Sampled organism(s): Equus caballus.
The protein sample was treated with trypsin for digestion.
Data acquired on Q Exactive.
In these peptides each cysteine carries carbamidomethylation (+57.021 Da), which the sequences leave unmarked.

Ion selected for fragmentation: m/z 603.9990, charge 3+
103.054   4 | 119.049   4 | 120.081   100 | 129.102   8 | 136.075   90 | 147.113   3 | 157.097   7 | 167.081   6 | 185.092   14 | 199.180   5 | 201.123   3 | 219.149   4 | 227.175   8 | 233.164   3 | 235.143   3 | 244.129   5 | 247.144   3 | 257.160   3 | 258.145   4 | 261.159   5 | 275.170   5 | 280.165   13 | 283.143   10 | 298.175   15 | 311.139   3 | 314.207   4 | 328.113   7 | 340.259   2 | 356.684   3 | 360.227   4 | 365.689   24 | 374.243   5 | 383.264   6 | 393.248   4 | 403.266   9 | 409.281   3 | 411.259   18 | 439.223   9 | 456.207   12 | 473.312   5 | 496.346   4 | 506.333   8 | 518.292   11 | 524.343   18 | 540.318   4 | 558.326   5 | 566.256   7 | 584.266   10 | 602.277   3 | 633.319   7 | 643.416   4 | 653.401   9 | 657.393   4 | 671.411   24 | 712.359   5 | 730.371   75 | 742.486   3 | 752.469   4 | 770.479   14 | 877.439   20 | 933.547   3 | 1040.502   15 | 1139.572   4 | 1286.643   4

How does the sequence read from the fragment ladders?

Precursor m/z = 603.9990, charge = 3+, neutral mass = 1808.975 Da.

From a start of water plus a proton (19.018), the y ions read from the C-terminal end:
y1 147.113: +128.095 = K
y2 275.170: +128.057 = Q
y3 403.266: +128.096 = K
y4 518.292: +115.026 = D
y5 633.319: +115.027 = D
y6 730.371: +97.052 = P
y7 877.439: +147.068 = F
y8 1040.502: +163.063 = Y
y9 1139.572: +99.070 = V
y10 1286.643: +147.071 = F
How far from the last y ion to MH+? 523.34 = a gap of unknown composition

Series: b; read from: N-terminus; start: a proton (1.007):
b2 185.092: +184.085 = a gap, perhaps P + S
b3 298.175: +113.083 = L/I
b4 411.259: +113.084 = L/I
b5 524.343: +113.084 = L/I
b6 671.411: +147.068 = F
b7 770.479: +99.068 = V
b8 933.547: +163.068 = Y

The steps fix [gap 184.085]LLLFVYFPDDKQK, where a mass stands for residues that they leave open. I and L are not distinguished.

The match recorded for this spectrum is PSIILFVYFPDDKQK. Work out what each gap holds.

PS weighs 184.085, for the gap of 184.085.
Whole peptide: calculated 1808.971 Da, measured 1808.975.

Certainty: 99%
Interpreted peaks: 120.081 immonium F, 129.102 y1-H2O, 136.075 immonium Y, 147.113 y1, 157.097 a2, 167.081 b2-H2O, 185.092 b2, 199.180 int II-CO, 201.123 int SI, 219.149 int FV-CO, 227.175 int II, 233.164 int LF-CO, 244.129 int DK, 247.144 int FV, 257.160 y2-H2O, 258.145 y2-NH3, 261.159 int LF, 275.170 y2, 280.165 b3-H2O, 283.143 int YF-CO, 298.175 b3, 311.139 int YF, 314.207 int SII, 328.113 int PDD, 340.259 int IIL, 356.684 y6-H2O^2+, 360.227 int LFV, 365.689 y6^2+, 374.243 int ILF, 383.264 a4, 393.248 b4-H2O, 403.266 y3, 411.259 b4, 439.223 y7^2+, 456.207 int PDDK, 473.312 int ILFV, 496.346 a5, 506.333 b5-H2O, 518.292 y4, 524.343 b5, 584.266 int PDDKQ, 633.319 y5, 643.416 a6, 653.401 b6-H2O, 671.411 b6, 712.359 y6-H2O, 730.371 y6, 742.486 a7, 752.469 b7-H2O, 770.479 b7, 877.439 y7, 933.547 b8, 1040.502 y8, 1139.572 y9, 1286.643 y10